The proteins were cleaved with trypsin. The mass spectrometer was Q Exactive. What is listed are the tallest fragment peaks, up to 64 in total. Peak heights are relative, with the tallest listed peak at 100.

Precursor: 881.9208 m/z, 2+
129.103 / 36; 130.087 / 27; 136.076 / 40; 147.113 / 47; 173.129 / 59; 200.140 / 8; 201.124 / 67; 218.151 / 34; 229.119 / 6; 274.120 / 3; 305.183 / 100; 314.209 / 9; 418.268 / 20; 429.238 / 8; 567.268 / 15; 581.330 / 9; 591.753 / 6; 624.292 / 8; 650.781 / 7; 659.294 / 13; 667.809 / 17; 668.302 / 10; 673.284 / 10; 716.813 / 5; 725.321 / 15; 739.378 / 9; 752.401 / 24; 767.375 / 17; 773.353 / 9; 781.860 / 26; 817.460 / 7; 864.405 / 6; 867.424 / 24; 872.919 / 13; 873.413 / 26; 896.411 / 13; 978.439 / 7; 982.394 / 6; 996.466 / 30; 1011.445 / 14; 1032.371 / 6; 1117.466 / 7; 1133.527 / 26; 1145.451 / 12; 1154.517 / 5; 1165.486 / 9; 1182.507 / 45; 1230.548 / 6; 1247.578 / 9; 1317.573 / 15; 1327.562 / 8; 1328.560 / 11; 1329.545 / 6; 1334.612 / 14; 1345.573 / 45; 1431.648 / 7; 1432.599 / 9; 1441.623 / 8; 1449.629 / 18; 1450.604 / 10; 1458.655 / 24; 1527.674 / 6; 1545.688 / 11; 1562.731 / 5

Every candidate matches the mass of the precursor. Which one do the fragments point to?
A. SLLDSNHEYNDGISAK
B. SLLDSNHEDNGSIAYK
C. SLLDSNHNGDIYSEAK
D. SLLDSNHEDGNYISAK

Result: D, SLLDSNHEDGNYISAK. b and y ions that find a matching peak: 26 for A, 23 for B, 19 for C and 31 for D.

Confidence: 99%
Interpreted peaks:
y1	147.113
y2	218.151
y3	305.183
y4	418.268
y5	581.330
y7	752.401
y8	867.424
y9	996.466
y10	1133.527
y10 2+	567.268
y11	1247.578
y11 2+	624.292
y12	1334.612
y12 2+	667.809
y13	1449.629
y13 2+	725.321
y14	1562.731
y14 2+	781.860
b2	201.124
b3	314.209
b4	429.238
b7	767.375
b8	896.411
b9	1011.445
b11	1182.507
b11 2+	591.753
b12	1345.573
b12 2+	673.284
b13	1458.655
b14	1545.688
b14 2+	773.353
y1-H2O	129.103
y1-NH3	130.087
y2-H2O	200.140
y11-NH3	1230.548
y12-NH3	1317.573
y12-NH3 2+	659.294
y13-NH3	1432.599
y13-NH3 2+	716.813
b11-NH3	1165.486
b12-H2O	1327.562
b12-NH3	1328.560
b13-NH3	1441.623
b14-H2O	1527.674
a2	173.129
a7	739.378
a11	1154.517
prec-H2O 2+	872.919
prec-NH3 2+	873.413
int. LD	229.119
imm. Y	136.076